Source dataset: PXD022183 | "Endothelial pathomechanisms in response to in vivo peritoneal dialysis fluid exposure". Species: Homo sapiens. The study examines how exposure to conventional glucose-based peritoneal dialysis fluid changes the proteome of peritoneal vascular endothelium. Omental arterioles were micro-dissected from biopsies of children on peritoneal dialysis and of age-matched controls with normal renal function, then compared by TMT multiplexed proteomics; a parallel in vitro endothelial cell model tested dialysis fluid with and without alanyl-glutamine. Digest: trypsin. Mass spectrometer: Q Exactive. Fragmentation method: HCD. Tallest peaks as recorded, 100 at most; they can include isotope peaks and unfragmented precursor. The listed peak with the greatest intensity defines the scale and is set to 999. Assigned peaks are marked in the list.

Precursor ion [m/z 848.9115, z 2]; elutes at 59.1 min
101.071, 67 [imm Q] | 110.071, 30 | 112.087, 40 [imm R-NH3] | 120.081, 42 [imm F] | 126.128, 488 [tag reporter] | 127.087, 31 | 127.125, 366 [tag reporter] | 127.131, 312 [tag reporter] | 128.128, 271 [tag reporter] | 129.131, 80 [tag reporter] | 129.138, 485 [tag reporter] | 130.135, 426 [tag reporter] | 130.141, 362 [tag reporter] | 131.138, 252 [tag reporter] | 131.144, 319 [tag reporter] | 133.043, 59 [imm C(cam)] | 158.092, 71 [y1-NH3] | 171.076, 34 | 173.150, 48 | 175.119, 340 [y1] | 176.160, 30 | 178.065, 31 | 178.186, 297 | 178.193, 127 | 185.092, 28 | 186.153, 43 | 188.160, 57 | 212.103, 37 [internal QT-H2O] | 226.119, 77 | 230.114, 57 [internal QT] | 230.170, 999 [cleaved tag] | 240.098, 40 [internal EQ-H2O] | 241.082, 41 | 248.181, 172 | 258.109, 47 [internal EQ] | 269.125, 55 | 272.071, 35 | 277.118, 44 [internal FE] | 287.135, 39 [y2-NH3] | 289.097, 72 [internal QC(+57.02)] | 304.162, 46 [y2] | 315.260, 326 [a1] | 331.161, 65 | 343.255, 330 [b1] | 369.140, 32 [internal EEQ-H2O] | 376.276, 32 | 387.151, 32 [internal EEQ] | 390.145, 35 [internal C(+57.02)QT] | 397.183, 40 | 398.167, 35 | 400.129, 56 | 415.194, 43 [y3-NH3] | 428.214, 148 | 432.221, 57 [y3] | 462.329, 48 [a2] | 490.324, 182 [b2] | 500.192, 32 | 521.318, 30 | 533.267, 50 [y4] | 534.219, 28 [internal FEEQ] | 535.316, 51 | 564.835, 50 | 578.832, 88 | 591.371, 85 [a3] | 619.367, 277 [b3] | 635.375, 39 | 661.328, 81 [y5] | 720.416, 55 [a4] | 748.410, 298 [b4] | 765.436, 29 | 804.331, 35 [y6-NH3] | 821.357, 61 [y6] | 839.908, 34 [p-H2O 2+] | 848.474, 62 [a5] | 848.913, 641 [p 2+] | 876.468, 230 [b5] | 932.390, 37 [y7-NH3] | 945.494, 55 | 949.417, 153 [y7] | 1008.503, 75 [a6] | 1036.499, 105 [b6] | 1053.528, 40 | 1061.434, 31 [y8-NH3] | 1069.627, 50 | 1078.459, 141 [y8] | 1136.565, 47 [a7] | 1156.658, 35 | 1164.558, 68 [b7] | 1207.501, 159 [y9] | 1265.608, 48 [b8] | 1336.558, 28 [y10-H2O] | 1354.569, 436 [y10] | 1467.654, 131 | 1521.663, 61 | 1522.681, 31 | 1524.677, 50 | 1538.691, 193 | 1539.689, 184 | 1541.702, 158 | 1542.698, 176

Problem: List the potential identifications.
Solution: (+229.16)-IFEEQC(+57.02)QTQER - high, 99%

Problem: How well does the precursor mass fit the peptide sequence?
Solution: Since the calculated m/z is 848.9117, the error works out to -0.3 ppm.

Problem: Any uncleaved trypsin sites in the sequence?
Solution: The peptide contains none.